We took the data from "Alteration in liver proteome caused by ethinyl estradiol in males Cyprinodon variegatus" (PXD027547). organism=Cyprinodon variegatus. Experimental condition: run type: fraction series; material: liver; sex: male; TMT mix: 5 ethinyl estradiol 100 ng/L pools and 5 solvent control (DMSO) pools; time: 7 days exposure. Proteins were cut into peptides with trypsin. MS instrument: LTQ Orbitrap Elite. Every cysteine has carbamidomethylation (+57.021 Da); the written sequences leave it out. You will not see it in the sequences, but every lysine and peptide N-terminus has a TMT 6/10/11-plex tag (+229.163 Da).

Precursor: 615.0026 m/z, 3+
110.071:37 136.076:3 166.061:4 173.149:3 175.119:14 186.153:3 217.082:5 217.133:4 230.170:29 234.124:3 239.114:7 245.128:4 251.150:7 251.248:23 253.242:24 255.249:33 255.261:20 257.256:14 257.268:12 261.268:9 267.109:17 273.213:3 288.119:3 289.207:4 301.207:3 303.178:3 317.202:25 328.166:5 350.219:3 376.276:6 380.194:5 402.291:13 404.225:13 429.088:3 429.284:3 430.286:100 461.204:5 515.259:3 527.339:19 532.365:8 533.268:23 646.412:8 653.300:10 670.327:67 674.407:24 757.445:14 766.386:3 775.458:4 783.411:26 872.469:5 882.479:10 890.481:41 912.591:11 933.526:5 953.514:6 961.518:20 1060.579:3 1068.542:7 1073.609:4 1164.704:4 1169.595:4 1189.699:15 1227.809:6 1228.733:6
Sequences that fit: {"SLPFTDAVIHETQR": "99%"}
Modifications: only the fixed ones | Formula: C79[13C]4H132N21[15N]O25 | Calculated monoisotopic mass: 1841.9839 Da | Precursor mass error: +1.1 ppm | Bonds covered: 13 of 13 | Protein match: Uncharacterized protein (A0A3Q2DC51) | Location: 34-47 | Species: Cyprinodon variegatus | Observed mass: 1841.986 Da
Explained peaks:
110.071 37 imm. H
136.076 3 ?
166.061 4 ?
173.149 3 ?
175.119 14 y1
186.153 3 ?
217.082 5 int(TD)
217.133 4 int(PF-CO)
230.170 29 cleaved tag
234.124 3 ?
239.114 7 int(HE-CO)
245.128 4 int(PF)
251.150 7 int(IH)
251.248 23 ?
253.242 24 ?
255.249 33 ?
255.261 20 ?
257.256 14 ?
257.268 12 ?
261.268 9 ?
267.109 17 int(HE)
273.213 3 ?
288.119 3 int(TDA)
289.207 4 a1
301.207 3 ?
303.178 3 y2
317.202 25 b1
328.166 5 ?
350.219 3 int(VIH)
376.276 6 ?
380.194 5 int(IHE)
402.291 13 a2
404.225 13 y3
429.088 3 ?
429.284 3 ?
430.286 100 b2
461.204 5 int(PFTD)
515.259 3 y4-H2O
527.339 19 b3
532.365 8 ?
533.268 23 y4
646.412 8 a4
653.300 10 y5-NH3
670.327 67 y5
674.407 24 b4
757.445 14 b5-H2O
766.386 3 y6-NH3
775.458 4 b5
783.411 26 y6
872.469 5 b6-H2O
882.479 10 y7
890.481 41 b6
912.591 11 ?
933.526 5 a7
953.514 6 y8
961.518 20 b7
1060.579 3 b8
1068.542 7 y9
1073.609 4 ?
1164.704 4 ?
1169.595 4 y10
1189.699 15 ?
1227.809 6 ?
1228.733 6 ?